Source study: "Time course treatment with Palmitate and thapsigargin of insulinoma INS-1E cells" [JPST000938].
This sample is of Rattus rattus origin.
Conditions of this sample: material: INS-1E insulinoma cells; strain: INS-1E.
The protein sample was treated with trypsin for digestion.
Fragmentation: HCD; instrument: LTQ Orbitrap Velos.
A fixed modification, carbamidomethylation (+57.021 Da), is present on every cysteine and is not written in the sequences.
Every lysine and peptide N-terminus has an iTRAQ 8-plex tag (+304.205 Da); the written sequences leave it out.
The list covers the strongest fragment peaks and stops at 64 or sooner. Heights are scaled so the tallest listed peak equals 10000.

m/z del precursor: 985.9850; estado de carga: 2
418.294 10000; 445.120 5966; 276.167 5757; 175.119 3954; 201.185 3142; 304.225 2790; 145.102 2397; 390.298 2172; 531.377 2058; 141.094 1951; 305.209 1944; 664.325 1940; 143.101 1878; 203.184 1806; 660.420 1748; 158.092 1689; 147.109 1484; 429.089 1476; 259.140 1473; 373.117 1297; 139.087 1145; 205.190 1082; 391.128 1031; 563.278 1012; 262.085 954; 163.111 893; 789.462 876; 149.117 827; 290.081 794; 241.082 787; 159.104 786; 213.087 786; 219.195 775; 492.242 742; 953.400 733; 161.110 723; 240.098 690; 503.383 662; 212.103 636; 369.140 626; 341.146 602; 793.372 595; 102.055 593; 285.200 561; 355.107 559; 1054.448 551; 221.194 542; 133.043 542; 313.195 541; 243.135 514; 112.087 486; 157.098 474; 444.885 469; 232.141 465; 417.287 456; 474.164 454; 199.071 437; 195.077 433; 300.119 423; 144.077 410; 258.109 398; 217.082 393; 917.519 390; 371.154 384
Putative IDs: {"LLEEQTCETASETR": "99%"}
Molecular formula: C73[13C]7H135N22[15N]O32S
Calculated monoisotopic mass: 1969.9569 Da
Precursor error: -0.8 ppm
Explained intensity: 55%
Bond coverage: 12 of 13
Protein match: A-kinase anchor protein 8 (Akap8, Q63014)
Neutral mass: 1969.955 Da
Order taken from the database: S11-E12
Annotation: 418.294 (b(1)) | 276.167 (y(2)) | 175.119 (y(1)) | 390.298 (a(1)) | 531.377 (b(2)) | 305.209 (whole tag) | 664.325 (y(6)) | 660.420 (b(3)) | 158.092 (y(1)-NH3) | 259.140 (y(2)-NH3) | 373.117 (int(TCE-H2O)) | 391.128 (int(TCE)) | 563.278 (y(5)) | 262.085 (int(TC)) | 789.462 (b(4)) | 290.081 (int(CE)) | 492.242 (y(4)) | 953.400 (y(8)) | 240.098 (int(EQ-H2O)) | 503.383 (a(2)) | 793.372 (y(7)) | 102.055 (Imm-E) | 1054.448 (y(9)) | 133.043 (Imm-C(cam)) | 243.135 (int(LE)) | 112.087 (Imm-R-NH3) | 199.071 (int(SE-H2O)) | 258.109 (int(EQ)) | 217.082 (int(SE)) | 917.519 (b(5))